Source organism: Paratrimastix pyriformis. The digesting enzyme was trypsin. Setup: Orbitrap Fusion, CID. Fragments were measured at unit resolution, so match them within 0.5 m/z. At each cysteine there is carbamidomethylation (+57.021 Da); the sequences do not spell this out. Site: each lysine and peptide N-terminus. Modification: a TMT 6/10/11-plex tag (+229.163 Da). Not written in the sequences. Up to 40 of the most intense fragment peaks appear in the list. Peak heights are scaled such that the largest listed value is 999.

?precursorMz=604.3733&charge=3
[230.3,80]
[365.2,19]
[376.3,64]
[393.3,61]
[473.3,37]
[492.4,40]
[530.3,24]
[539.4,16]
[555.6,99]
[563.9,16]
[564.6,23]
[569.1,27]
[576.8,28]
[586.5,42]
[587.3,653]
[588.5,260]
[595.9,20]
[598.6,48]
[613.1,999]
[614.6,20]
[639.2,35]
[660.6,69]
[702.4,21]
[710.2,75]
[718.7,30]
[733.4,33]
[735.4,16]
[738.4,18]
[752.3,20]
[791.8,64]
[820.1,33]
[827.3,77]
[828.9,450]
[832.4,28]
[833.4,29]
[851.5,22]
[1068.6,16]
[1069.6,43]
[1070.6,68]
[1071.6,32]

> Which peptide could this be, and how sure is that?
1. YVFLKDPNK - 99%

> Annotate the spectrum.
b6^2 613.1
y3 587.3
y3 iso1 588.5
b5^2 555.6
y7^2 660.6
y1 376.3
b1 393.3
b2 492.4
y2-17 473.3
b3 639.2
b8^2 718.7
y5^2 530.3
y4 702.4
a1 365.2

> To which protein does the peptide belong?
Eukaryotic translation initiation factor 3 subunit D (PAPYR_12532, A0ABQ8U1R2), residues 491 to 499.

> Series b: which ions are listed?
b1, b2, b3, b5, b6 and b8.

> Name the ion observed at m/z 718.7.
The annotation at m/z 718.7 is b8^2, which stands for the first 8 residues (YVFLKDPN), charge 2+.